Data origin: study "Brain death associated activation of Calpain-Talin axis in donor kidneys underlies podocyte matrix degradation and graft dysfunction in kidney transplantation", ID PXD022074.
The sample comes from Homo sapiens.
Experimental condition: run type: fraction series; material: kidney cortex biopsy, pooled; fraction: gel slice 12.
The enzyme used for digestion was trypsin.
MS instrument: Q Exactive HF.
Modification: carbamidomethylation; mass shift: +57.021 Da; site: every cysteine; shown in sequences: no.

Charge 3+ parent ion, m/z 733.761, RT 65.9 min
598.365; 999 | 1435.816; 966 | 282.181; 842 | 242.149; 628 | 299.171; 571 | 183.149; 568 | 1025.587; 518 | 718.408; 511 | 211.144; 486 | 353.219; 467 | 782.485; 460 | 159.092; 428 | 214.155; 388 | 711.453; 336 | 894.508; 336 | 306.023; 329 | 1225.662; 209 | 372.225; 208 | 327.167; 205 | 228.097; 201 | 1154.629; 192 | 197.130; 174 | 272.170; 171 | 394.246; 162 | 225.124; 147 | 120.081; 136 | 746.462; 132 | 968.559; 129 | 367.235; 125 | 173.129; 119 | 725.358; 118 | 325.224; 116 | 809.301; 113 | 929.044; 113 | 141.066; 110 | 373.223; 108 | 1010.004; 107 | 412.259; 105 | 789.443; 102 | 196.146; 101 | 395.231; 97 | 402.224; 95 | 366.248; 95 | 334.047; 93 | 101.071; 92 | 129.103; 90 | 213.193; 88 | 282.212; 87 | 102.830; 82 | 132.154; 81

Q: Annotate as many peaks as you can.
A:
* 101.071 = a1
* 159.092 = Imm-W
* 183.149 = internal-LP-CO
* 211.144 = internal-LP
* 214.155 = a2
* 225.124 = b2-NH3
* 242.149 = b2
* 272.170 = y2
* 282.181 = internal-PLA
* 299.171 = b3
* 353.219 = internal-PLAA
* 394.246 = b4-H2O
* 395.231 = b4-NH3
* 412.259 = b4
* 598.365 = y5
* 711.453 = y6
* 718.408 = y13 2+
* 746.462 = b8-H2O
* 782.485 = y7
* 789.443 = y15 2+
* 894.508 = y17 2+
* 968.559 = y8
* 1025.587 = y9
* 1154.629 = y10
* 1225.662 = y11
* 1435.816 = y13

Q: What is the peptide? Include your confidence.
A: QLGLPLAAPLAEGWALPTKPR
Estimated probability: 99%

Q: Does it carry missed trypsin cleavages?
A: Zero missed sites.

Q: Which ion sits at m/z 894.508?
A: Assignment for m/z 894.508: y17 2+, i.e. the last 17 residues (PLAAPLAEGWALPTKPR), charge 2+.